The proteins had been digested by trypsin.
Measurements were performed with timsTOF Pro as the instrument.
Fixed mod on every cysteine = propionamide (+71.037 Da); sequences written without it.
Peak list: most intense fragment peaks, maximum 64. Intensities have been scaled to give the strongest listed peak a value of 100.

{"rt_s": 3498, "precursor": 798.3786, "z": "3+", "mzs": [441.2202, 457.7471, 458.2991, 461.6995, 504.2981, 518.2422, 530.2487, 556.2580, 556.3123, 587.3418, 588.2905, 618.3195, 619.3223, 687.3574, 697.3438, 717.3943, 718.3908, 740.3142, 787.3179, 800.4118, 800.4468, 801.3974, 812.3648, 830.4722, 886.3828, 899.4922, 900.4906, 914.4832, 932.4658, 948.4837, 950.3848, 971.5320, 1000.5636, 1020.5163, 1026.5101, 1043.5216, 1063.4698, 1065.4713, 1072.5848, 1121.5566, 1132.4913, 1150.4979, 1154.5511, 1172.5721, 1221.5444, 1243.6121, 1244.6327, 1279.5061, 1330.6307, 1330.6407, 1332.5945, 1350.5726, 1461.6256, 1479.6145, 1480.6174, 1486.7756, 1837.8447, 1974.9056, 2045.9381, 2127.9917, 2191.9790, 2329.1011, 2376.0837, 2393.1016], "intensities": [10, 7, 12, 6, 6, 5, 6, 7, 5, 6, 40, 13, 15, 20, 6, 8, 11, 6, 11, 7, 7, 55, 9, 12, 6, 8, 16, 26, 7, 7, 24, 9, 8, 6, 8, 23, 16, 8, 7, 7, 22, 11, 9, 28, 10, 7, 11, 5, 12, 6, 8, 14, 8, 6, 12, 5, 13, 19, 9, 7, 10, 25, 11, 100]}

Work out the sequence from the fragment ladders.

The precursor m/z of 798.3786 at charge 3+ translates to a neutral mass of 2392.114 Da.

With water plus a proton (19.018) as the starting point, the y ladder from the C-terminus reads:
y(n) 441.2202: +422.2024 = an unresolved gap
y(n) 588.2905: +147.0703 = F
y(n) 687.3574: +99.0669 = V
y(n) 801.3974: +114.0400 = N
y(n) 914.4832: +113.0858 = L/I
y(n) 1043.5216: +129.0384 = E
y(n) 1172.5721: +129.0505 = E
y(n) 1243.6121: +71.0400 = A
y(n) 1330.6407: +87.0286 = S
y(n) 1837.8447: +507.2040 = an unresolved gap
y(n) 1974.9056: +137.0609 = H
y(n) 2045.9381: +71.0325 = A
Spacing between the final y ion and MH+: 347.18 = an unresolved gap

Series: b; read from: N-terminus; start: a proton (1.007):
b(n) 556.2580: +555.2507 = an unresolved gap
b(n) 787.3179: +231.0599 = a gap that could be C(+71.04) + G
b(n) 950.3848: +163.0669 = Y
b(n) 1063.4698: +113.0850 = L/I
b(n) 1150.4979: +87.0281 = S
b(n) 1221.5444: +71.0465 = A
b(n) 1350.5726: +129.0282 = E
b(n) 1479.6145: +129.0419 = E

Sequence with mass gaps: <gap 347.18>AH<gap 231.0599>YLSAEELNVF<gap 422.2024>. Read L as L or I.

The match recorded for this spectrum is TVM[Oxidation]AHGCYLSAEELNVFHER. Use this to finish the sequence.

Gap 347.18 -> TVM[Oxidation] (347.151)
Gap 231.0599 -> GC[Propionamide] (231.068)
Gap 422.2024 -> HER (422.203)
The whole peptide comes to 2392.094 Da, against 2392.114 measured.

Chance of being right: 0.99
Interpreted peaks:
y3 +HER 441.2202
y4 +F 588.2905
y5 +V 687.3574
y6 +N 801.3974
y7 +L 914.4832
y7++ 457.7471
y8 +E 1043.5216
y9 +E 1172.5721
y10 +A 1243.6121
y11 +S 1330.6407
y15 1837.8447
y16 +H 1974.9056
y17 +A 2045.9381
b5 556.2580
b7 +GC 787.3179
b8 +Y 950.3848
b9 +L 1063.4698
b10 +S 1150.4979
b11 +A 1221.5444
b12 +E 1350.5726
b13 +E 1479.6145
b13++ 740.3142
y8-NH3 1026.5101
y9-H2O 1154.5511
b8-CH4SO 886.3828
b10-H2O 1132.4913
b12-H2O 1332.5945
b13-H2O 1461.6256
parent 2393.1016